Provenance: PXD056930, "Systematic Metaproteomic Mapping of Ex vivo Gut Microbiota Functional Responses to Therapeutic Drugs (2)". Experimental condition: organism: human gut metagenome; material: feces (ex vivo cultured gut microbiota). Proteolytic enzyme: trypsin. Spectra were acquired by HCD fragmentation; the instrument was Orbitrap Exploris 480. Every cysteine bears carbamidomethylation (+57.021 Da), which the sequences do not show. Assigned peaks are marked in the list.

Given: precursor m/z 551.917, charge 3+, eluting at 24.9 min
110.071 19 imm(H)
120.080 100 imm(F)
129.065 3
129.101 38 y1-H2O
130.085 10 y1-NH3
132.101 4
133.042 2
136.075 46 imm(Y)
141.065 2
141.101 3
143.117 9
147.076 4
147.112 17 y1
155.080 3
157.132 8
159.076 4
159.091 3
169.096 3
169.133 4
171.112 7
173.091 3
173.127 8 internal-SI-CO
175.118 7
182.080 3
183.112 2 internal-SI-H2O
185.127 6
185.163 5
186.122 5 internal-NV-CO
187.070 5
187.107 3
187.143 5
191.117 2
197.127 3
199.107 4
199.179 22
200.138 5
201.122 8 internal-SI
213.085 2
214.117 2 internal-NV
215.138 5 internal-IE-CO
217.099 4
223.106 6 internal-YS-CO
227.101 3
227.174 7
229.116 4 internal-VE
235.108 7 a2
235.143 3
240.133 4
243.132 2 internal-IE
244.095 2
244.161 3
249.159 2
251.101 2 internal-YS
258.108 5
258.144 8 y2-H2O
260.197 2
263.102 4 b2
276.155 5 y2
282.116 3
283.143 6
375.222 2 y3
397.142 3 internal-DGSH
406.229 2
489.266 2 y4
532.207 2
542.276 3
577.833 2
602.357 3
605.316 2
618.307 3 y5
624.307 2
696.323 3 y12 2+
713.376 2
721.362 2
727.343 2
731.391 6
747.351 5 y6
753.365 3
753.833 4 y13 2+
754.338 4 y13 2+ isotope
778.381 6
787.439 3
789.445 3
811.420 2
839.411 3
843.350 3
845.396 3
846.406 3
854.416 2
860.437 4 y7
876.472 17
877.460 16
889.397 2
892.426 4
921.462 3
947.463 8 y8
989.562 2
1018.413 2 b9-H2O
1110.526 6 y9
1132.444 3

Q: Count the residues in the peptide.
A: Residue count: 14.

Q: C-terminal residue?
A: K = lysine.

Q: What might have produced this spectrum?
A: FDGSHYSIEENVEK (firm)

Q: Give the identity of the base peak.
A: The identity of the m/z 120.080 peak is imm(F): the immonium ion of phenylalanine.

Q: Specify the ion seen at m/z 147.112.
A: The ion at m/z 147.112 is y1, corresponding to the last residue (K), charge 1+.

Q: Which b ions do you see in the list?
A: b2.